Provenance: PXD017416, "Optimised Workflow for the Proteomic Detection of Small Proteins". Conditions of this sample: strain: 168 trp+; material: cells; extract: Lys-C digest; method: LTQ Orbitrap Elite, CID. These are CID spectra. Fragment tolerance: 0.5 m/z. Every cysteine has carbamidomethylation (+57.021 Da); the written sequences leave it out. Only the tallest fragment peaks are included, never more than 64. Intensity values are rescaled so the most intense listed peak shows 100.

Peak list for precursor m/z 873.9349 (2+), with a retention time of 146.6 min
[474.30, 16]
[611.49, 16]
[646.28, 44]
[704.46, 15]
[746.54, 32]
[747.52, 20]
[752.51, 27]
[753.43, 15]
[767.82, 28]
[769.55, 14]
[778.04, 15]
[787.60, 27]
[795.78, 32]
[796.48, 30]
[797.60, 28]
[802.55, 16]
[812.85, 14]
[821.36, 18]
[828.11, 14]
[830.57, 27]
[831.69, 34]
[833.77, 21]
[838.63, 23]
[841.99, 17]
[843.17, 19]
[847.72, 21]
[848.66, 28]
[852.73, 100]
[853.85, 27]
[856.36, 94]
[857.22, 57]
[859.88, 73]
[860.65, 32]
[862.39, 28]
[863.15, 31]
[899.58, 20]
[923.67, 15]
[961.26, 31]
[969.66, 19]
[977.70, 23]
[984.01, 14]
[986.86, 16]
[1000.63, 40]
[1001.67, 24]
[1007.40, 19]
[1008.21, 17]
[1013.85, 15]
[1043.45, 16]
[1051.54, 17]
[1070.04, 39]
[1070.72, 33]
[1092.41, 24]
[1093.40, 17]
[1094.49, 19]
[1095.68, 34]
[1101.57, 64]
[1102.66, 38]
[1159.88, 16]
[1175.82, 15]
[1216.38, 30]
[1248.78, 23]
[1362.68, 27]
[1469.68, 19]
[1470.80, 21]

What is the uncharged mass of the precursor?
By the relation M = (m/z − 1.00728) × 2, M is 1745.855 Da.

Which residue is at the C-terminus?
Lysine [K].

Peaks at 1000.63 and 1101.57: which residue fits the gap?
The step is 100.94; threonine (T) has residue mass 101.05 and matches it.

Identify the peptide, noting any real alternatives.
[Carbamyl]-LVENFTTM[Oxidation]YDTILK, 85%

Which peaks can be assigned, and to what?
{"1101.57": "y9", "646.28": "b5", "1000.63": "y8", "1102.66": "y9 13C", "746.54": "y12++", "848.66": "b7", "752.51": "y6", "1362.68": "y11", "830.57": "b7-H2O", "1001.67": "y8 13C", "1248.78": "y10", "1470.80": "b12-NH3", "899.58": "y7", "1469.68": "b12-H2O", "474.30": "y4", "753.43": "y6 13C"}

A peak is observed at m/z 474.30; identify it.
For m/z 474.30, the assignment is y4: the last 4 residues (TILK), charge 1+.